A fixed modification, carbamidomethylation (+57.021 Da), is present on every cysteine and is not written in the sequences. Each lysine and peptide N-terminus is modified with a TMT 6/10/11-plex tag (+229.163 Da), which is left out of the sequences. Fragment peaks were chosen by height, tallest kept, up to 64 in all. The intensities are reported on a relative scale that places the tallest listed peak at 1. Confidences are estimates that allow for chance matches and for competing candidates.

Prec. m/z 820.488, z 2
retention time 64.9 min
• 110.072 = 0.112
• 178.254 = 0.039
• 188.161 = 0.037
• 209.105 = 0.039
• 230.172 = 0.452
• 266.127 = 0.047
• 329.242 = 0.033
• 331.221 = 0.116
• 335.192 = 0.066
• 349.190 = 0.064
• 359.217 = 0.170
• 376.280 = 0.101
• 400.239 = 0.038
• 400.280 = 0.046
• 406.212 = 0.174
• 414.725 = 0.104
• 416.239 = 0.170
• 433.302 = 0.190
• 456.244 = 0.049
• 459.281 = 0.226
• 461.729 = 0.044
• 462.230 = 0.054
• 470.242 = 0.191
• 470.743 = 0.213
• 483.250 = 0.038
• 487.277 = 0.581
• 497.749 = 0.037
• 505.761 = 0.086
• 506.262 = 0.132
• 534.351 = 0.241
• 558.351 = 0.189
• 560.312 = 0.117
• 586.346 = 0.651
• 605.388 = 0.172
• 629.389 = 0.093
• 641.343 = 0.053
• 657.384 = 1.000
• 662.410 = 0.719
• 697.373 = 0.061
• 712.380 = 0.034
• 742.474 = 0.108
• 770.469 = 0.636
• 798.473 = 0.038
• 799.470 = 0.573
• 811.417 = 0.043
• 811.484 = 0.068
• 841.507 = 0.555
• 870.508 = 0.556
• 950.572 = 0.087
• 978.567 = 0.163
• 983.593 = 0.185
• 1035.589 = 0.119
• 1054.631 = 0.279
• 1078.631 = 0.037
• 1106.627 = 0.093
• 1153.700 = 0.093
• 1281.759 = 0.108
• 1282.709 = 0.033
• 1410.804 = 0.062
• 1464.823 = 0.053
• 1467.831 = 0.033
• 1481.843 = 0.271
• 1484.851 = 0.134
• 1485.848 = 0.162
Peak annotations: {"y1": 376.280, "y2": 433.302, "y3": 534.351, "y4": 605.388, "y5": 662.410, "y6": 799.470, "y6^2": 400.239, "y7": 870.508, "y8": 983.593, "y9": 1054.631, "y10": 1153.700, "y12": 1281.759, "b1": 359.217, "b2": 416.239, "b3": 487.277, "b4": 586.346, "b5": 657.384, "b6": 770.469, "b7": 841.507, "b8": 978.567, "b9": 1035.589, "b10": 1106.627, "a1": 331.221, "a3": 459.281, "a4": 558.351, "a5": 629.389, "a6": 742.474, "a8": 950.572, "a10": 1078.631, "prec-H2O^2": 811.484, "int(AH)": 209.105, "int(AHG)": 266.127, "imm(H)": 110.072, "intact tag": 230.172}
Possible peptides: {"EGAVAIAHGATGK": 0.99}
PTMs: only the fixed ones | Molecular formula: C66[13C]8H124N18[15N]2O21 | Calculated monoisotopic mass: 1638.9459 Da | Protein match: Argininosuccinate synthase (argG, B8FWX2) | Species: Desulfitobacterium hafniense | Order not shown by the fragments: none

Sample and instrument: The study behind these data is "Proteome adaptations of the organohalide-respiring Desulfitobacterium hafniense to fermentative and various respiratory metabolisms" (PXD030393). Sampled organism(s): Desulfitobacterium hafniense DCB-2. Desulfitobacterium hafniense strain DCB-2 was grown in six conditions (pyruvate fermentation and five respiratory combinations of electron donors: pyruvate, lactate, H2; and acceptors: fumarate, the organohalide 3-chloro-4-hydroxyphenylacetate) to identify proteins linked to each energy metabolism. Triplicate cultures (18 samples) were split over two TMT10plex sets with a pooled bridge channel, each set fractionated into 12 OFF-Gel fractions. Experimental condition: strain: DCB-2; material: cells; extract: OFF-Gel peptide fraction; fraction: 09. Peptides were produced with trypsin as the protease. Fragment spectra were generated by HCD and measured on Orbitrap Fusion Lumos.